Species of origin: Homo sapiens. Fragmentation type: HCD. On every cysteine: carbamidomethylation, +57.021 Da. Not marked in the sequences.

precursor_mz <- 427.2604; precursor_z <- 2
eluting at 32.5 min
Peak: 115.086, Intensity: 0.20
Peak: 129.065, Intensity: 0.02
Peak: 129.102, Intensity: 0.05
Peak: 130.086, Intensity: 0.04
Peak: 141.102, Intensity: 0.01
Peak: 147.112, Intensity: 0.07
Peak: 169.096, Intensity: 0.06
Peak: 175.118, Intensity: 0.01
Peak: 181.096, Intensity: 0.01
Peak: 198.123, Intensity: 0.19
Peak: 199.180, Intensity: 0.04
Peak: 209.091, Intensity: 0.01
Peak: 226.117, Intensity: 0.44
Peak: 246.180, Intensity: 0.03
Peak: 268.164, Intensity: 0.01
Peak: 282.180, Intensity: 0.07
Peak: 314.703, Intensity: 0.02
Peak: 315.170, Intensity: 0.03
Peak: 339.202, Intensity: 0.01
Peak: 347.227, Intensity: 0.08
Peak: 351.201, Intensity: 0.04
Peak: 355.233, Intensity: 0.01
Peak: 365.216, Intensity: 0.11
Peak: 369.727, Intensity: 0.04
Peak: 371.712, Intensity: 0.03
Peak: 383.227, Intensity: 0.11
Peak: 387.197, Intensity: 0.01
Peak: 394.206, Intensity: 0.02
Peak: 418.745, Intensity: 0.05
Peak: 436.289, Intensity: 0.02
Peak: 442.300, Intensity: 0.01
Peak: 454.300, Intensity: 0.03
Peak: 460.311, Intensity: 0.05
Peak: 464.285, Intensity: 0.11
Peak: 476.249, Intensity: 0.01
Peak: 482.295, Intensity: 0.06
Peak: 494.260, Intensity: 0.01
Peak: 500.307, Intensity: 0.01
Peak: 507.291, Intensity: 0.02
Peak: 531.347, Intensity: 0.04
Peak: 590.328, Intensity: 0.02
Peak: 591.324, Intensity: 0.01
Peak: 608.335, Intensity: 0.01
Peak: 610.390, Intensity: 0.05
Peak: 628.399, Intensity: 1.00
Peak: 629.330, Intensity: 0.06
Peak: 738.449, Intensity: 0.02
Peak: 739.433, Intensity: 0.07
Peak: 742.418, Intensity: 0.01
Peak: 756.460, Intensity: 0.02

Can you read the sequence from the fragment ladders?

The uncharged mass of the precursor at m/z 427.2604 (2+) is 852.506 Da.

y series, read from the C-terminus, starting from water plus a proton (19.018):
y1 147.112: +128.094 = K
y2 246.180: +99.068 = V
y3 347.227: +101.047 = T
y4 460.311: +113.084 = L/I
y5 531.347: +71.036 = A
y6 628.399: +97.052 = P
y7 756.460: +128.061 = Q
Whole peptide (MH+) minus the last y ion: 97.05 = P

b ladder as read from the N-terminus, with a proton (1.007) as the base:
b2 226.117: +225.110 = a gap that fits P + Q (order open)
b4 394.206: +168.089 = a gap that fits A + P (order open)
b5 507.291: +113.085 = L/I
b6 608.335: +101.044 = T
MH+ minus water minus the last b ion: 227.17 = a gap that fits K + V (order open)

Spectrum assigned to PQPALTVK (calc. 852.507 Da). Telling L from I takes more than these masses.

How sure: 99%
Marked peaks: 129.102 y(1)-H2O | 130.086 y(1)-NH3 | 141.102 internal PA-CO | 147.112 y(1) | 169.096 internal PA | 198.123 a(2) | 209.091 b(2)-NH3 | 226.117 b(2) | 246.180 y(2) | 282.180 internal PAL | 314.703 y(6)++ | 347.227 y(3) | 369.727 y(7)-H2O++ | 383.227 internal PALT | 394.206 b(4) | 418.745 prec-NH3++ | 442.300 y(4)-H2O | 460.311 y(4) | 482.295 internal PALTV | 507.291 b(5) | 531.347 y(5) | 590.328 b(6)-H2O | 608.335 b(6) | 610.390 y(6)-H2O | 628.399 y(6) | 738.449 y(7)-H2O | 739.433 y(7)-NH3 | 756.460 y(7)